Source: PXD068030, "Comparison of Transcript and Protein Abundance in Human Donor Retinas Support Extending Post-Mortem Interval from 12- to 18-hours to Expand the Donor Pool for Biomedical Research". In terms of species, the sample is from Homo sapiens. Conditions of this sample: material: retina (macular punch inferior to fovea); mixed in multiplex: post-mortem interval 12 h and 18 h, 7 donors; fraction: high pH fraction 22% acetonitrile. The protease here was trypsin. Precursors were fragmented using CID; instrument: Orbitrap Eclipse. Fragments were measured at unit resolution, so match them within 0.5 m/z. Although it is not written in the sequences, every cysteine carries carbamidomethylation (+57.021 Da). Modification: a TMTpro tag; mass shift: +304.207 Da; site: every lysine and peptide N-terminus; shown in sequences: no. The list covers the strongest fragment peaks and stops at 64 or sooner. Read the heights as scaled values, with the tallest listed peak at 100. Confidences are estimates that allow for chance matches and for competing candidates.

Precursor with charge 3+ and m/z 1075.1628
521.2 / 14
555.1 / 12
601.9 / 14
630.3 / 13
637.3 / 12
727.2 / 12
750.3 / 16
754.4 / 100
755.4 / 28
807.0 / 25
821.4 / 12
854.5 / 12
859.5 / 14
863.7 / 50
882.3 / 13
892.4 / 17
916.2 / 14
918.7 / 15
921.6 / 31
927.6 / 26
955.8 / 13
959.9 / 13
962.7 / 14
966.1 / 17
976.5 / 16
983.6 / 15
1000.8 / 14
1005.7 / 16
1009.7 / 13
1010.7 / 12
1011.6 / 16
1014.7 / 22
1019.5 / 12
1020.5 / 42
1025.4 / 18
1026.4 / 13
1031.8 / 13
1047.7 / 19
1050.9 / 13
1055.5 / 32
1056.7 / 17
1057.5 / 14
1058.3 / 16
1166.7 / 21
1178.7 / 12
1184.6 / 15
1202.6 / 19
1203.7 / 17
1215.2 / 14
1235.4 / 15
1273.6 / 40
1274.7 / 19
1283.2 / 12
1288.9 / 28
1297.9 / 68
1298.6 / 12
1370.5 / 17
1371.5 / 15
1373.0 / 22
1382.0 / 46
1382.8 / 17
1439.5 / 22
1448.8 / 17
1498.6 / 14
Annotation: y5+ 630.3, b5+ 754.4, b5+ iso1 755.4, b13++ 807.0, b14-H2O++ 854.5, b14++ 863.7, y7+ 892.4, b15++ 927.6, b17++ 1020.5, y8+ 1055.5, y8+ iso1 1056.7, b19++ 1166.7, b9-H2O+ or y9+ 1184.6, b9+ 1202.6, b9+ iso1 1203.7, b20-H2O++ 1215.2, b10+ 1273.6, b10+ iso1 1274.7, b21++ 1297.9, y11+ 1370.5, y11+ iso1 1371.5, b23-H2O++ 1382.0, y12+ 1498.6
Top hit: GYAGTP[Oxidation]GFMAPELLQGEEYDFSVDYF
Certainty: 75%
Alternative assignments: GYAGTPGFM[Oxidation]APELLQGEEYDFSVDYF [15%]
Positional isomers that this scan does not fully resolve.
Source protein: Rhodopsin kinase GRK1 (GRK1, Q15835)
Location: 351-376
Protein's organism: Homo sapiens
Measured neutral mass: 3222.467 Da